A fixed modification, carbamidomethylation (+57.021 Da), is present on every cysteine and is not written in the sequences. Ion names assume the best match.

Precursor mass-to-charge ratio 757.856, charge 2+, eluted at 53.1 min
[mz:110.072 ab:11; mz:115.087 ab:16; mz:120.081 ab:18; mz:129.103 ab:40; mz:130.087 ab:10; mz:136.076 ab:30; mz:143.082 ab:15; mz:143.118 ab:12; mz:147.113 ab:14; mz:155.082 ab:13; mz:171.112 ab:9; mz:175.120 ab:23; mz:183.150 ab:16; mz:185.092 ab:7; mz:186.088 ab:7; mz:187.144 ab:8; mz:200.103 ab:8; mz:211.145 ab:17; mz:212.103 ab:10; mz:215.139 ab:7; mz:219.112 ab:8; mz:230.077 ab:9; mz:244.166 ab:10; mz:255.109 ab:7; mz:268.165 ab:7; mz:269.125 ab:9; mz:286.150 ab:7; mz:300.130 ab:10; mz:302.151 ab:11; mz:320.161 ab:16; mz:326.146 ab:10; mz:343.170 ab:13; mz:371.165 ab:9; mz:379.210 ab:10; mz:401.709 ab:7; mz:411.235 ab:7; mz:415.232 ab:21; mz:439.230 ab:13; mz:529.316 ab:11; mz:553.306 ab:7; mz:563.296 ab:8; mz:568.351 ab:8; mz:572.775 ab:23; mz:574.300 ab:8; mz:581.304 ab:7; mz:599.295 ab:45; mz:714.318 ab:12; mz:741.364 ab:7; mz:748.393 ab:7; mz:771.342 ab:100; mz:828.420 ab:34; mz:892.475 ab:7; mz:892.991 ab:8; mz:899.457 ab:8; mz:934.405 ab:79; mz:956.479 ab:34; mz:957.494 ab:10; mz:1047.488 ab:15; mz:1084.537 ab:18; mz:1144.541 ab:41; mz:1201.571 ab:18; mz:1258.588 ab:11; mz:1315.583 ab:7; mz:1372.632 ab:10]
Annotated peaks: [(175.120, "y1"), (379.210, "y3"), (599.295, "y5"), (714.318, "y6"), (771.342, "y7"), (934.405, "y8"), (1047.488, "y9"), (1144.541, "y10"), (572.775, "y10 2+"), (1201.571, "y11"), (1258.588, "y12"), (1372.632, "y14"), (143.082, "b2"), (200.103, "b3"), (371.165, "b6"), (581.304, "b8"), (563.296, "b8-H2O"), (115.087, "a2"), (343.170, "a6"), (553.306, "a8"), (155.082, "int(GP)"), (183.150, "int(PL-CO)"), (186.088, "int(AGG)"), (211.145, "int(PL)"), (212.103, "int(GGP)"), (230.077, "int(GDG)"), (268.165, "int(GPL)"), (269.125, "int(GGGP)"), (120.081, "imm. F"), (136.076, "imm. Y")]
Sequence: AAGGGGPLYGDGYGFR
Probability: 99%
PTMs: none
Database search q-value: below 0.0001
From protein: SRC kinase signaling inhibitor 1 (SRCIN1, Q9C0H9)
Neutral mass: 1513.697 Da

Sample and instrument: Organisms in this study: Homo sapiens and Mus musculus. Sample details: strain: hiPSC-derived induced neurons; material: induced neurons; time: 3 weeks; extract: postsynaptic density fraction. Peptides were generated by digestion with trypsin. These are HCD spectra acquired on Q Exactive.